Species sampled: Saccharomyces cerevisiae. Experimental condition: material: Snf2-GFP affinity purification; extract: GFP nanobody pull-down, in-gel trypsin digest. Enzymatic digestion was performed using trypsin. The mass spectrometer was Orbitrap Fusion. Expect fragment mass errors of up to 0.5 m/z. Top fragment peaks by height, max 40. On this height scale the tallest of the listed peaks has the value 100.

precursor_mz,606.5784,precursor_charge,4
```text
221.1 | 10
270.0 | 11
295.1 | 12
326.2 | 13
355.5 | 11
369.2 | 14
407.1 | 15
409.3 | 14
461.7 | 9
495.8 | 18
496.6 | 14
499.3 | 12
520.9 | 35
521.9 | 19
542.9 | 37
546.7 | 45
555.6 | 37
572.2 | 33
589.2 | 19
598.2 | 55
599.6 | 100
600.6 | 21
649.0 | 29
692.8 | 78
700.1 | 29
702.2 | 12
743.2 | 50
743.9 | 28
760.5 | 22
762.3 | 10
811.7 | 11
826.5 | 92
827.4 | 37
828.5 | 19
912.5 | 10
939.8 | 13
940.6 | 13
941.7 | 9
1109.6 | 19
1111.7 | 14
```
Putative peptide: (fo)-IALQDKEITSVLSNLHESNKR
Posterior probability: 55%
Could also be: IALQDK(fo)EITSVLSNLHESNKR 30%
Too few site-determining ions to place the modification firmly.
Neutral mass: 2422.284 Da
Annotated peaks for the leading candidate: 499.3 y8^2, 542.9 y9^2, 599.6 y10^2, 649.0 y11^2, 692.8 y12^2, 743.2 y13^2, 495.8 y13^3, 700.1 y18^3, 326.2 b3, 826.5 b7, 939.8 b8, 520.9 b9^2, 1109.6 b10-H2O, 555.6 b10-H2O^2